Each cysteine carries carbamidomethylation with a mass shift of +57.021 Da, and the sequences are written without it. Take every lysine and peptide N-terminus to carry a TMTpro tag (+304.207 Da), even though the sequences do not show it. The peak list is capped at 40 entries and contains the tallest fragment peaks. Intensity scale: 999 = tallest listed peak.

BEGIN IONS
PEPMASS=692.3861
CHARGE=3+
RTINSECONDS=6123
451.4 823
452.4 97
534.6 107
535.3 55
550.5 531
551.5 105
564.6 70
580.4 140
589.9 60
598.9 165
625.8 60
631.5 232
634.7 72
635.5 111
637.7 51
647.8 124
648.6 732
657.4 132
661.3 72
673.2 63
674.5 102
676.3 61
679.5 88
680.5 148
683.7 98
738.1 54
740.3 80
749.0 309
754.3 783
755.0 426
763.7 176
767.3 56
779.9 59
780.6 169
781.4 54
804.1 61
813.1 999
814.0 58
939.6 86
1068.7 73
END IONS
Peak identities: b11^2 at 813.1, y1 at 451.4, b10-H2O^2 at 754.3, b8^2 at 648.6, y2 at 550.5, b10^2 at 763.7, y4 at 780.6, b7^2 at 598.9, y2+i at 551.5, y1+i at 452.4, y3 at 679.5, b5 at 939.6, b6 at 1068.7, b11-H2O^2 at 804.1, b7-H2O^2 at 589.9, b2 at 535.3, y4+i at 781.4
Sequences that fit:
- ETFWAEQVTEVK [0.99]
PTMs: only the fixed ones
Calculated mass: 2074.1232 Da
Bond coverage: 8 of 11
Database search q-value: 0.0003
Protein: Nesprin-2 (SYNE2, Q8WXH0)
Taxon: Homo sapiens
Observed mass: 2074.136 Da

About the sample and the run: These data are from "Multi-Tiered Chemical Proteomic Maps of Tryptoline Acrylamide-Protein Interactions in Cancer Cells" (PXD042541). Derived from Homo sapiens. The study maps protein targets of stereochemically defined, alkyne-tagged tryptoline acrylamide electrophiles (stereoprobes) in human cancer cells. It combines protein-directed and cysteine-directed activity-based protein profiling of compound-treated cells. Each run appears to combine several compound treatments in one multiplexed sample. Sample conditions: strain: Ramos; material: cells. Protease for the digest: trypsin. These are CID spectra. The fragment scans are low resolution (about ±0.5 m/z).